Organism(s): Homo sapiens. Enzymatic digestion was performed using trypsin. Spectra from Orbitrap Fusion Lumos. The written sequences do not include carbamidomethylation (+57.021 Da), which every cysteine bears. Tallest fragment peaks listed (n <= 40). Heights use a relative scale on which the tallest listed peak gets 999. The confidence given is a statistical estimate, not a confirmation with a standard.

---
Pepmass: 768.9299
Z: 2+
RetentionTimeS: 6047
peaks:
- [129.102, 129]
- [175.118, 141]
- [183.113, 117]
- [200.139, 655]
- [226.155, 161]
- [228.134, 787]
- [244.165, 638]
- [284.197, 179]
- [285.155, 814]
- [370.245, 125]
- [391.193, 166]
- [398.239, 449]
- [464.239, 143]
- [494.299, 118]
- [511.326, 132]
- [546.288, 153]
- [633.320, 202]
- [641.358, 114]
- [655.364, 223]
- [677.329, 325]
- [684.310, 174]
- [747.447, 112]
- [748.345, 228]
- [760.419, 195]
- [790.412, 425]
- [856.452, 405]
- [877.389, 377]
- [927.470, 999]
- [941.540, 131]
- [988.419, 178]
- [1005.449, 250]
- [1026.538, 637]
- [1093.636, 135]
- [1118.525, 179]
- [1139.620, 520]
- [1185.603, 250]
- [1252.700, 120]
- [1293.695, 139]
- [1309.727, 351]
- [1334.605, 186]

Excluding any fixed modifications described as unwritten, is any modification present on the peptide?
No modification to report.

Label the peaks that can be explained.
m/z 244.17: y2
m/z 546.29: y5
m/z 677.33: y6
m/z 790.41: y7
m/z 927.47: y8
m/z 464.24: y8 2+
m/z 1026.54: y9
m/z 1139.62: y10
m/z 1252.70: y11
m/z 1309.73: y12
m/z 655.36: y12 2+
m/z 228.13: b2
m/z 285.16: b3
m/z 398.24: b4
m/z 511.33: b5
m/z 747.45: b7
m/z 1293.70: b12
m/z 129.10: y1-H2O
m/z 226.16: y2-H2O
m/z 494.30: b5-NH3
m/z 200.14: a2
m/z 370.25: a4
m/z 760.42: p-NH3 2+
m/z 284.20: int. LGL

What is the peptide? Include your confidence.
NLGLLVHLMTSNPK (99%)

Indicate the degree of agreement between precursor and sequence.
The m/z should be 768.9320 in theory, so the error is -2.7 ppm.

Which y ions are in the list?
y2, y5, y6, y7, y8, y9, y10, y11 and y12.

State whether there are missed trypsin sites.
Missed sites: 0.